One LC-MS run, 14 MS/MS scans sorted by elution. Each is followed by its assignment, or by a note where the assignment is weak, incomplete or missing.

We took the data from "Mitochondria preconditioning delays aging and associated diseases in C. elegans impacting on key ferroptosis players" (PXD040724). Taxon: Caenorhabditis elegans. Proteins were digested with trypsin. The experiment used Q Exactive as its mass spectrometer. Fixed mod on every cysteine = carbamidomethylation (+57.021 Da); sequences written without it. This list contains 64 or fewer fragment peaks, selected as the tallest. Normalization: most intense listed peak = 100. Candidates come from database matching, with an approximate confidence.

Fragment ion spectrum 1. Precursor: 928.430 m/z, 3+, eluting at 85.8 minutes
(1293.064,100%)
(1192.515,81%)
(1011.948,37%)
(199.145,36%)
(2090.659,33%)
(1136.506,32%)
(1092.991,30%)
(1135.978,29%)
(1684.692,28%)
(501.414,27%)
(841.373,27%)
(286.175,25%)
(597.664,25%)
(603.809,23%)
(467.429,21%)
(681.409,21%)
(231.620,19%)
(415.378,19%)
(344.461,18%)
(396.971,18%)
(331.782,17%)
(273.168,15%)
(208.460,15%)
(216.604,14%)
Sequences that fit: {"VVSLNSCLEVCAGNPTCAGANYNRR with an M+1 precursor": "long shot", "VVSLN[+0.9840]SCLEVCAGNPTCAGANYNRR": "long shot", "VVSLNSCLEVCAGNPTCAGAN[+0.9840]YNRR": "long shot", "VVSLNSCLEVCAGNPTCAGANYN[+0.9840]RR": "long shot"}
The extra dalton could be deamidation or an isotope peak.
Peak annotations (top candidate):
199.145 b_2
286.175 b_3
841.373 y_15²⁺
1011.948 y_18²⁺
1192.515 y_21²⁺

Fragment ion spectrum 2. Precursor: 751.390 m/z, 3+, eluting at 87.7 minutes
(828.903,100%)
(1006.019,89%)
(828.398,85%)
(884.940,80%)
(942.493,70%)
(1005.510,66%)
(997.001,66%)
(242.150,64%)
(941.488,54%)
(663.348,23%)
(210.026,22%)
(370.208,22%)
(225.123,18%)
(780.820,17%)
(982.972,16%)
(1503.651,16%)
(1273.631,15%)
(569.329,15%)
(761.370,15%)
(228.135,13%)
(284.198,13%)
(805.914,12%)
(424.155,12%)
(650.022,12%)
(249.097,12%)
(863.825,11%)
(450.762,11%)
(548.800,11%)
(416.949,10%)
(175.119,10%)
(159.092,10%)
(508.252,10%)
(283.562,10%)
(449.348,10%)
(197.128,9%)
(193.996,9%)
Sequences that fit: {"IQQLLSEDCAVLRDNAHLR with an M+1 precursor": "very likely"}
Peak annotations:
175.119 y_1
225.123 b_2-NH3
242.150 b_2
284.198 int AVL
370.208 b_3
828.398 y_14²⁺
828.903 y_14²⁺ M+1
884.940 y_15²⁺
941.488 y_16²⁺
997.001 y_17-NH3²⁺
1005.510 y_17²⁺
1006.019 y_17²⁺ M+1

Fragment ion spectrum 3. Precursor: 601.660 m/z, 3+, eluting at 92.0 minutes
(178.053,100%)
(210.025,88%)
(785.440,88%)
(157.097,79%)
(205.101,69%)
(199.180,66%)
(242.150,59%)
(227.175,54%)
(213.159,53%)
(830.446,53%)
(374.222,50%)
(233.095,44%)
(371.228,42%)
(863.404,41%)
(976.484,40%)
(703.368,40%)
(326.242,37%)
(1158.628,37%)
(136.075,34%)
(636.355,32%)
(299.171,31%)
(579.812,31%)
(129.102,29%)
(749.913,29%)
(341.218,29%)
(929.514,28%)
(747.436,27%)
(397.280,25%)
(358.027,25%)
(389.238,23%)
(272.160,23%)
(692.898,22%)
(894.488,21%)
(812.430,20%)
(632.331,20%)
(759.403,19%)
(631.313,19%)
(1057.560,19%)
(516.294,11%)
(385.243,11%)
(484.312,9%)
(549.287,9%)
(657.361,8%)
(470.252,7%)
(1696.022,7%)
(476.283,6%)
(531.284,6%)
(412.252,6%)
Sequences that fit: {"TMANLITQVAKDQNVR with an M+1 precursor": "near certain"}
Peak annotations:
205.101 a_2
233.095 b_2
299.171 int ANL
341.218 int NLI
412.252 int ANLI
516.294 y_4
579.812 y_10²⁺
631.313 y_5
636.355 y_11²⁺
692.898 y_12²⁺
749.913 y_13²⁺
759.403 y_6
785.440 y_14²⁺
812.430 y_7-H2O
830.446 y_7
929.514 y_8
1057.560 y_9
1158.628 y_10

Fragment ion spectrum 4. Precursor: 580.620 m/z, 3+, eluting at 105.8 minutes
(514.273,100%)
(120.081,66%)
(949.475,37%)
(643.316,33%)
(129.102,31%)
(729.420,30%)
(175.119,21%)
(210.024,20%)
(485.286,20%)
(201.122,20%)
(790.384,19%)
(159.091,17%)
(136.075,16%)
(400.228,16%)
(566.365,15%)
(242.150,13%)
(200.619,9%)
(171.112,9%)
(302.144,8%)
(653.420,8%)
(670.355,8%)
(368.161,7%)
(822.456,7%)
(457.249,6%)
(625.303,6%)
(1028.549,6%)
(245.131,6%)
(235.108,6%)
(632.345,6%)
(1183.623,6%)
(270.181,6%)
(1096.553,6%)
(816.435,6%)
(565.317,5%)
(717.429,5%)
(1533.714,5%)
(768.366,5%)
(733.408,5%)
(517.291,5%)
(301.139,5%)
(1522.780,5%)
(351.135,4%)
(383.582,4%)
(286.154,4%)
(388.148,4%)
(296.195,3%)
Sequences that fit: {"KGWIFTTDFEGGPGAR with an M+1 precursor": "near certain"}
Peak annotations:
120.081 imm. F
159.091 imm. W
175.119 y_1
200.619 y_4²⁺
286.154 y_3-NH3
400.228 y_4
457.249 y_5
485.286 b_4
514.273 y_6
625.303 y_7-H2O
643.316 y_7
733.408 b_6
768.366 y_14-H2O²⁺
790.384 y_8
816.435 b_7-H2O
949.475 b_8
1096.553 b_9

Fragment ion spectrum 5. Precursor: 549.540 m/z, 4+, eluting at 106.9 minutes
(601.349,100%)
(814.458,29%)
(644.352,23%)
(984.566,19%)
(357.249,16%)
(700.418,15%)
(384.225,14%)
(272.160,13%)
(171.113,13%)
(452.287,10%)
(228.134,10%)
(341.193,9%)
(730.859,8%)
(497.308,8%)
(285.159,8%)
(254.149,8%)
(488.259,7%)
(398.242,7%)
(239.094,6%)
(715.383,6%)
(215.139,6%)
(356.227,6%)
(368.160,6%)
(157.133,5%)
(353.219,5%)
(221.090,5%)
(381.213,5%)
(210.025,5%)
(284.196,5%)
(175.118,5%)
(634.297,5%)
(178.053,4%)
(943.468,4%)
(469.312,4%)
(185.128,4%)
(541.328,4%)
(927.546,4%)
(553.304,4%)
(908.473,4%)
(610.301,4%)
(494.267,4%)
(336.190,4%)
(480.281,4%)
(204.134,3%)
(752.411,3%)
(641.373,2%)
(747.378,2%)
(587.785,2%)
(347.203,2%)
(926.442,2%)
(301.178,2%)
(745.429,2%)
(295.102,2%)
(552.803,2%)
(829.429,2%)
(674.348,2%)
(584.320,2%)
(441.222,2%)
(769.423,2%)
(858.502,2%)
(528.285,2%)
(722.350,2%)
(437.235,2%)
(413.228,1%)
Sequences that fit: {"YGFLKELGLTENNAGVFHGK with an M+1 precursor": "near certain"}
Peak annotations:
204.134 y_2
221.090 b_2
341.193 y_3
368.160 b_3
488.259 y_4
494.267 y_18⁴⁺
552.803 b_10-H2O²⁺
553.304 b_10-NH3²⁺
644.352 y_6
674.348 b_12-H2O²⁺
715.383 y_7
829.429 y_8
908.473 b_8
926.442 y_9-NH3
943.468 y_9

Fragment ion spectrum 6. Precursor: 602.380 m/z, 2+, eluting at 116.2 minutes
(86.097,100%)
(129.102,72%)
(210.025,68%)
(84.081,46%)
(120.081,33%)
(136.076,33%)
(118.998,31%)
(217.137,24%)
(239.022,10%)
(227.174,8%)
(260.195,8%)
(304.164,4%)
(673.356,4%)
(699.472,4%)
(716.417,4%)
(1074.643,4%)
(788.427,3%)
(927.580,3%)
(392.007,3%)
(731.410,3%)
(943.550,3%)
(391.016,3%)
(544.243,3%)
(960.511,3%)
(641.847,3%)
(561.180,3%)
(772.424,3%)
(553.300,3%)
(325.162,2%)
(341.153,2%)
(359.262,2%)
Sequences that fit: {"KFDLLVQVLK with an M+1 precursor": "very likely"}
Peak annotations:
84.081 imm. K-NH3
86.097 imm. L/I
120.081 imm. F
129.102 y_1-H2O
260.195 y_2
359.262 y_3
699.472 y_6
716.417 b_6
927.580 y_8
943.550 b_8
1074.643 y_9

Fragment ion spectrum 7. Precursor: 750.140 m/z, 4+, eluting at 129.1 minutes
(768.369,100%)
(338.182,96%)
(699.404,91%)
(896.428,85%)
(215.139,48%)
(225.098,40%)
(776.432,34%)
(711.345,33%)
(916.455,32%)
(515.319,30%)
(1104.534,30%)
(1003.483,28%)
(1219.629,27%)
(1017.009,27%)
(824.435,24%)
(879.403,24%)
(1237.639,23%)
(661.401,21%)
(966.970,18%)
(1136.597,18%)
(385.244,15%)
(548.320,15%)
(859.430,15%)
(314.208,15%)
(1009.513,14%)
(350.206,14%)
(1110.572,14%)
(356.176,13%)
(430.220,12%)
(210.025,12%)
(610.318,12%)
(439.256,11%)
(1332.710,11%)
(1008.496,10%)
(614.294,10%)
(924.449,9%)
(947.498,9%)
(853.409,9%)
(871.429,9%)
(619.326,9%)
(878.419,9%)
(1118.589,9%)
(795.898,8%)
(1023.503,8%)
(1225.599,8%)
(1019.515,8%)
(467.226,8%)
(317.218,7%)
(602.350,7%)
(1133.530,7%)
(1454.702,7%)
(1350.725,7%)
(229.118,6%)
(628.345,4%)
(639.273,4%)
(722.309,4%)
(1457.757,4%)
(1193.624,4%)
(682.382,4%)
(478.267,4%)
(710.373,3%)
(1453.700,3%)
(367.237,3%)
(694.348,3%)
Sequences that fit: {"SHLPLIDPLDKCSIGFVTSGCPSPTLGK with an M+1 precursor": "very likely"}
Peak annotations:
215.139 int TL
225.098 b_2
229.118 int ID
317.218 y_3
338.182 b_3
350.206 y_7²⁺
430.220 y_8²⁺
439.256 int PLID
515.319 y_5
548.320 b_5
602.350 y_6
614.294 int PLDKC
661.401 b_6
682.382 y_7-NH3
699.404 y_7
776.432 b_7
795.898 y_16-NH3²⁺
859.430 y_8
916.455 y_9
1003.483 y_10
1104.534 y_11

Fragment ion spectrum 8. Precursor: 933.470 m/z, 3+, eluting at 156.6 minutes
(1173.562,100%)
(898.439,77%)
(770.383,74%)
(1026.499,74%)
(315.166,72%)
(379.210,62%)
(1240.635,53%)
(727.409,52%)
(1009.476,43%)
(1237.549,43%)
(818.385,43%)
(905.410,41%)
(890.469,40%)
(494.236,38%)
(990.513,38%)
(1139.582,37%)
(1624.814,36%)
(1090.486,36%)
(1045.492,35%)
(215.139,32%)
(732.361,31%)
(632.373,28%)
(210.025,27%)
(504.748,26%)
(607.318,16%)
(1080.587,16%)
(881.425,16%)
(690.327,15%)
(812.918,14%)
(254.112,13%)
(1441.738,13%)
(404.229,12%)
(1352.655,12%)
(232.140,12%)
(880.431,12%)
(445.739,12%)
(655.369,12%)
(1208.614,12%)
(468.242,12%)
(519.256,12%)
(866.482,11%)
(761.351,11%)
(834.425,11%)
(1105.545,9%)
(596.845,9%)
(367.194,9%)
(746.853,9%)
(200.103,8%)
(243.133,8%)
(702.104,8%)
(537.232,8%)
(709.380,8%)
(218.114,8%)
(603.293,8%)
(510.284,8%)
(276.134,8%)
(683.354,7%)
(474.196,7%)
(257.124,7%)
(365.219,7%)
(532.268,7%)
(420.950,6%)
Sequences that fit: {"KLDYYSQFQPSSLTIQQYLDFGR with an M+1 precursor": "near certain"}
Peak annotations:
215.139 int LT
232.140 y_2
257.124 int QQ
276.134 int QF
379.210 y_3
494.236 y_4
504.748 y_8-H2O²⁺
607.318 y_5
770.383 b_6
812.918 y_14²⁺
880.431 b_7-H2O
881.425 y_7-NH3
898.439 b_7
1009.476 y_8-NH3
1026.499 y_8
1045.492 b_8
1139.582 y_9
1173.562 b_9
1240.635 y_10
1624.814 y_14

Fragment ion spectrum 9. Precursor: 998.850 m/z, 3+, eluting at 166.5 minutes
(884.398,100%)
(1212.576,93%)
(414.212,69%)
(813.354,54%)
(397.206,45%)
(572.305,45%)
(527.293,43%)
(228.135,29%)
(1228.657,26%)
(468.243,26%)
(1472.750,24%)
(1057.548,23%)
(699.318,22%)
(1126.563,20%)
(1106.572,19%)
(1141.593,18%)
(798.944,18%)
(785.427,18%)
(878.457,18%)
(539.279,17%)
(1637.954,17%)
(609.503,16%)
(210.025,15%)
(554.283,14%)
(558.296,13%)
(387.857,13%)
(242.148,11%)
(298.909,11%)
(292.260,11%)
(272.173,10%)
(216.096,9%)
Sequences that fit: {"INWLIKPYSPLVN[+0.9840]GWSQLANCAASYK": "likely", "INWLIKPYSPLVNGWSQLANCAASYK with an M+1 precursor": "long shot"}
The extra dalton could be deamidation or an isotope peak.
Peak annotations (top candidate):
216.096 int SQ
228.135 b_2
242.148 int QL
397.206 y_3
414.212 b_3
468.243 y_4
527.293 b_4
539.279 y_5
699.318 y_6
798.944 b_14²⁺
813.354 y_7
884.398 y_8
1212.576 y_11

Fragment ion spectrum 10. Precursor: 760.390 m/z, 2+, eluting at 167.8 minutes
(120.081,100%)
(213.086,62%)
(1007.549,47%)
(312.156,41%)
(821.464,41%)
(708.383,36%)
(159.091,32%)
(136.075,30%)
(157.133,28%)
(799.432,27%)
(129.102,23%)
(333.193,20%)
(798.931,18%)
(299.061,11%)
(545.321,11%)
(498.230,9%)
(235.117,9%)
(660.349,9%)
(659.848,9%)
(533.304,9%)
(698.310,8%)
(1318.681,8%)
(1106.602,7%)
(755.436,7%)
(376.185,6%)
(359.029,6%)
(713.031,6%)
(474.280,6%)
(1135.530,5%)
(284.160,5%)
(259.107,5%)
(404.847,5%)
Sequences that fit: {"AEPDVWLYAWIR with an M+1 precursor": "near certain"}
Peak annotations:
136.075 imm. Y
159.091 imm. W
312.156 int PDV
474.280 y_3
498.230 int PDVW
545.321 y_4
659.848 y_10²⁺
660.349 y_10²⁺ M+1
698.310 b_6
708.383 y_5
821.464 y_6
1007.549 y_7
1106.602 y_8
1318.681 y_10

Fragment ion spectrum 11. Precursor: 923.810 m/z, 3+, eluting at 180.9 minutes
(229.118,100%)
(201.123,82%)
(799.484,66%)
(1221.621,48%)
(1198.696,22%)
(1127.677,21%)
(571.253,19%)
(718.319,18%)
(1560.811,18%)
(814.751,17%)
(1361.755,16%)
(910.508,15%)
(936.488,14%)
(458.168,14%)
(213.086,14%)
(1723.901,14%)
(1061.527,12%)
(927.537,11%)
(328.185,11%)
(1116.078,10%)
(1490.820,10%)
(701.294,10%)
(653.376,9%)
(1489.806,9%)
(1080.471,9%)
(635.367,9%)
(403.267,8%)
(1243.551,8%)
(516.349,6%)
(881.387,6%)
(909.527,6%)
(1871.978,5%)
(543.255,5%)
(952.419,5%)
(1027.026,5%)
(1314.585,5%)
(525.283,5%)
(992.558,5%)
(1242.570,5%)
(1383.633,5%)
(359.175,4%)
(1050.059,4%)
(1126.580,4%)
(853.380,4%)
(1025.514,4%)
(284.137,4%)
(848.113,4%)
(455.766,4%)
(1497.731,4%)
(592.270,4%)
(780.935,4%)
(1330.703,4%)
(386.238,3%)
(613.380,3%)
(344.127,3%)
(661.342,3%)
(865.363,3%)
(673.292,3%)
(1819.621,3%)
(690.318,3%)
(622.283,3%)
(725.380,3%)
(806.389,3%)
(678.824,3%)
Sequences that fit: {"DLVPDMN[+0.9840]LFYAQYASIQPWIQKK": "likely", "DLVPDMNLFYAQ[+0.9840]YASIQPWIQKK": "long shot"}
Peak annotations (top candidate):
201.123 a_2
213.086 int PD
229.118 b_2
284.137 int PW
328.185 b_3
344.127 int PDM
386.238 y_3-NH3
403.267 y_3
455.766 y_7-NH3²⁺
516.349 y_4
525.283 int IQPW
653.376 int PWIQK
780.935 y_13²⁺
799.484 y_6
910.508 y_7-NH3
927.537 y_7
1050.059 y_17²⁺
1127.677 y_9
1198.696 y_10
1221.621 y_20²⁺
1361.755 y_11
1489.806 y_12
1490.820 y_12 M+1
1723.901 y_14

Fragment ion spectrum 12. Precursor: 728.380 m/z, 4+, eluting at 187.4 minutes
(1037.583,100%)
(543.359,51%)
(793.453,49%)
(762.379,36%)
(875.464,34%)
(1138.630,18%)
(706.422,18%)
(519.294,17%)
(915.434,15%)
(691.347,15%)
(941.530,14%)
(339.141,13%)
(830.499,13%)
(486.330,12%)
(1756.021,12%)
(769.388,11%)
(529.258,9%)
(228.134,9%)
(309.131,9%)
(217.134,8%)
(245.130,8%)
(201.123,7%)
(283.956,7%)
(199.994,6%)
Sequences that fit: {"EGDKVGASESALLNMLGVTPFSYGLVVR with an M+1 precursor": "toss-up", "EGDKVGASESALLN[+0.9840]MLGVTPFSYGLVVR": "long shot"}
The extra dalton could be deamidation or an isotope peak.
Peak annotations (top candidate):
201.123 int VT
217.134 int ML-CO
228.134 int LN
245.130 int ML
486.330 y_4
519.294 y_9²⁺
529.258 b_5
543.359 y_5
706.422 y_6
793.453 y_7
1037.583 y_9
1138.630 y_10

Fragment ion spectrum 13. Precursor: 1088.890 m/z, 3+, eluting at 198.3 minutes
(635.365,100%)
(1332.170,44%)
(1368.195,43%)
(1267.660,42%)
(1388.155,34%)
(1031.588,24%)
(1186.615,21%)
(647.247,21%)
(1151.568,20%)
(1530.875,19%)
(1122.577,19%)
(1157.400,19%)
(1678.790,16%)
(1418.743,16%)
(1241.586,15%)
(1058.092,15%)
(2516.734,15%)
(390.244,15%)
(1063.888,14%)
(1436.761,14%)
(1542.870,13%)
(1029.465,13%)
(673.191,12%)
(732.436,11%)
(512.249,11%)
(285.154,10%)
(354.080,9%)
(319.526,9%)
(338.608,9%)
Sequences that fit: {"ELWTAEYQENDAALVDASLLDALQTISKR with an M+1 precursor": "toss-up", "ELWTAEYQEN[+0.9840]DAALVDASLLDALQTISKR": "long shot"}
The extra dalton could be deamidation or an isotope peak.
Peak annotations (top candidate):
390.244 y_3
512.249 b_4-H2O
732.436 y_6
1031.588 y_9
1267.660 y_23²⁺
1332.170 y_24²⁺
1530.875 y_14

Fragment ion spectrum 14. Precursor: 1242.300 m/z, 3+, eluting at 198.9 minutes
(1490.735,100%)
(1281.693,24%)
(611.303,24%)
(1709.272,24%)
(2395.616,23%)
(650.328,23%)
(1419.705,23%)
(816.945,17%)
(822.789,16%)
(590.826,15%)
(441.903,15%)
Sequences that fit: {"RAETLGFSDEVTLAPPMAVAVASEITQNTLSTEFK with an M+1 precursor": "toss-up", "RAETLGFSDEVTLAPPMAVAVASEITQN[+0.9840]TLSTEFK": "long shot"}
The extra dalton could be deamidation or an isotope peak.
Peak annotations (top candidate):
611.303 y_5
1281.693 y_11
1419.705 b_13
1490.735 b_14